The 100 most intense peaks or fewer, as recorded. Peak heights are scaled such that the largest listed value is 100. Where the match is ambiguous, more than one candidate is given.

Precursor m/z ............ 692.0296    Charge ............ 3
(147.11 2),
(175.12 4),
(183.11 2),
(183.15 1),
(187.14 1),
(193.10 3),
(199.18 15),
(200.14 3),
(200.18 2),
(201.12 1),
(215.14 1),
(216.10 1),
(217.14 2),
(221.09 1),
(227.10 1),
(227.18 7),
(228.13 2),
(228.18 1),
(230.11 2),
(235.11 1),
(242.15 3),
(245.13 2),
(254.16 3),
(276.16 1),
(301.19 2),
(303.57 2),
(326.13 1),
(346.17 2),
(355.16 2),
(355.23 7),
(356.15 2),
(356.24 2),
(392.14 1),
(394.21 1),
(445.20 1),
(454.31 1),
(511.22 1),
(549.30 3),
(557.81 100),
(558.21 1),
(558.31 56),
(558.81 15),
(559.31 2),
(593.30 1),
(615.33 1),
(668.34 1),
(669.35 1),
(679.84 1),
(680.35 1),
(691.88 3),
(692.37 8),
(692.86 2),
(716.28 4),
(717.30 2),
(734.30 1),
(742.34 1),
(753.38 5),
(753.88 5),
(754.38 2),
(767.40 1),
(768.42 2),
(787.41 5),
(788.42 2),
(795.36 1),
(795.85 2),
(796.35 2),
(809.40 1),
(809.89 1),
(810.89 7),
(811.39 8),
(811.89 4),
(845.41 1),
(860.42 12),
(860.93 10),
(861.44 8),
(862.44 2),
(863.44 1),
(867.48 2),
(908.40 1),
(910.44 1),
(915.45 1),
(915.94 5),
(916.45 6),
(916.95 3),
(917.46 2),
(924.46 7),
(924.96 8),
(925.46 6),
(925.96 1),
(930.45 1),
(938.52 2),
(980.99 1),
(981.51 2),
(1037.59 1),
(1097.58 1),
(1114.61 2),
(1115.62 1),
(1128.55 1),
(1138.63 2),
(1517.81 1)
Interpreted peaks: 175.12 y_1, 1114.61 y_9, 557.81 y_9 2+, 679.84 y_11 2+, 753.38 y_12 2+, 810.89 y_13 2+, 860.42 y_14 2+, 924.46 y_15 2+, 980.99 y_16 2+, 227.18 b_2, 355.23 b_3, 1097.58 y_9-NH3, 549.30 y_9-NH3 2+, 915.45 y_15-H2O 2+, 915.94 y_15-NH3 2+, 199.18 a_2, 200.14 int. QV-CO, 228.13 int. QV, 235.11 int. SF, 242.15 int. LQ, 254.16 int. PR, 392.14 int. DFE, 200.18 a_2 M+1, 228.18 b_2 M+1, 356.24 b_3 M+1, 558.31 y_9 2+ M+1, 558.81 y_9 2+ M+2, 559.31 y_9 2+ M+3, 753.88 y_12 2+ M+1, 754.38 y_12 2+ M+2, 811.39 y_13 2+ M+1, 811.89 y_13 2+ M+2, 860.93 y_14 2+ M+1, 916.45 y_15-NH3 2+ M+1, 916.95 y_15-NH3 2+ M+2, 917.46 y_15-NH3 2+ M+3, 924.96 y_15 2+ M+1, 925.46 y_15 2+ M+2, 925.96 y_15 2+ M+3, 1115.62 y_9 M+1
Best candidate: LLQVDFEDPRPSFNQLR
Assignment confidence: 99%
Modified residues: none
Molecular formula: C93H144N26O28
Theoretical neutral mass: 2073.0643 Da
Precursor error: +1.3 ppm
Share of listed intensity explained: 75%
Backbone bonds with an ion: 8 of 16
Precursor neutral mass: 2073.067 Da

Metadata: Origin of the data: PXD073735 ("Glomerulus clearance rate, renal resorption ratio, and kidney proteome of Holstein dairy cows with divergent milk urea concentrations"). Sample: Bos taurus. Proteins were proteolysed with trypsin. Analysis was carried out on Q Exactive HF.